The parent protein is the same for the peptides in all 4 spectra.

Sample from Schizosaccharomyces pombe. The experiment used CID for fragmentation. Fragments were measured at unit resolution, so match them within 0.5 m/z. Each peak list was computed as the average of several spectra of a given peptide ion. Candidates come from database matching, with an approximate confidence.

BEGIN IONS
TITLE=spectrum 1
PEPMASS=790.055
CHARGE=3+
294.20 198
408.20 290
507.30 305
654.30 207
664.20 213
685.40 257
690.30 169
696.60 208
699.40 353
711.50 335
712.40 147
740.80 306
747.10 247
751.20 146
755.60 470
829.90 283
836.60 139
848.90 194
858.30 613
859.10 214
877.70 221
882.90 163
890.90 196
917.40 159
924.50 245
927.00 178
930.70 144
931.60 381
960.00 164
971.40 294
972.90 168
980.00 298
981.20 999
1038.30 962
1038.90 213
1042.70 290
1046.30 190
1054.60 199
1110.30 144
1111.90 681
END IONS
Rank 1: IM[+15.9949]HTFLEFYQALM[+15.9949]GFVNFK - very strong
Ion assignments:
981.20 → b16++
1038.30 → b17++
1111.90 → b18++
858.30 → y7
755.60 → b12++
931.60 → b15++
699.40 → b11++
711.50 → y6
740.80 → y12++
507.30 → y4
971.40 → y8
408.20 → y3
1042.70 → y9
664.20 → b10++
654.30 → y5
1054.60 → y17++
294.20 → y2
848.90 → b14-H2O++
690.30 → b11-H2O++
712.40 → y6 isotope

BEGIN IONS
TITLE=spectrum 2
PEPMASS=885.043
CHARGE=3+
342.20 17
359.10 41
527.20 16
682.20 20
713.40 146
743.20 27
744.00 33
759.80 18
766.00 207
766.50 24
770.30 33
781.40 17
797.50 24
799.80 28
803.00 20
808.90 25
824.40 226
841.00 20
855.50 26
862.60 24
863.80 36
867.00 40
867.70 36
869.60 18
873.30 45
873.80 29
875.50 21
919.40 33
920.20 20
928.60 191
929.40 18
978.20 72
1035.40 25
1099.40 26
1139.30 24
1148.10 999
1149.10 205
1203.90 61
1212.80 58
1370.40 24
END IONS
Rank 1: NDEPENVEQIDDAEEEDLEHQR - very strong
Ion assignments:
1148.10 → y19++
766.00 → y19+++
928.60 → y15++
978.20 → y16++
1212.80 → y20++
359.10 → b3
863.80 → y14++
770.30 → a7
919.40 → y15-H2O++
743.20 → y12++
1099.40 → y18++
808.90 → y20+++
1370.40 → y11
797.50 → y6

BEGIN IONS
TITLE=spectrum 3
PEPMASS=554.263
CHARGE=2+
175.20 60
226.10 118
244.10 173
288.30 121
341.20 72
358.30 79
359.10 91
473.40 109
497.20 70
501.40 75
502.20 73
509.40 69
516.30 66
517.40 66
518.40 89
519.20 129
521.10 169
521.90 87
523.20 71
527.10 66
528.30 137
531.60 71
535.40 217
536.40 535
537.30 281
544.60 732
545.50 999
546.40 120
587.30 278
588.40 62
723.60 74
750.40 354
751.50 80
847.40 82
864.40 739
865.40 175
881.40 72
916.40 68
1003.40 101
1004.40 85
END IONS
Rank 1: NENYNNALR - very strong
Ion assignments:
545.50 → p-H2O++
864.40 → y7
750.40 → y6
587.30 → y5
865.40 → y7 isotope
244.10 → b2
521.10 → b4
288.30 → y2
226.10 → b2-H2O
473.40 → y4
359.10 → y3
847.40 → y7-NH3
751.50 → y6 isotope
358.30 → b3
497.20 → y8++
916.40 → b8-NH3
588.40 → y5 isotope
175.20 → y1

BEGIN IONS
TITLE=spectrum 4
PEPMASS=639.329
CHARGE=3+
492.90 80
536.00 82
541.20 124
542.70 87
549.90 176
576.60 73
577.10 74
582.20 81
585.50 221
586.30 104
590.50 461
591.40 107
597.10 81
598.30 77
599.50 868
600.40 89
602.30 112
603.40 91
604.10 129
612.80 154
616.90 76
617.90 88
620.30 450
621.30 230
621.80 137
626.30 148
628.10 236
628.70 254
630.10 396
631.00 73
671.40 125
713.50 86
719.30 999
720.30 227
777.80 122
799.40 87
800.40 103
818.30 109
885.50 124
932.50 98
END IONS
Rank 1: IRDIVNSDANVVEQSEK - very strong
Ion assignments:
719.30 → y6
599.50 → b11++
590.50 → b11-H2O++
620.30 → y5
621.30 → y5 isotope
720.30 → y6 isotope
549.90 → b10++
885.50 → b16++
818.30 → y7
800.40 → y7-H2O
932.50 → y8
713.50 → b13++
492.90 → b9++

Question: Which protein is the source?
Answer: Pescadillo homolog (ppp1, O60164).

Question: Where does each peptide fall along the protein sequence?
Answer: IMHTFLEFYQALMGFVNFK (218-236), IRDIVNSDANVVEQSEK (293-309), NDEPENVEQIDDAEEEDLEHQR (493-514), NENYNNALR (583-591).

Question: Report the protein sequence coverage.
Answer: 67 out of 607 residues (11%).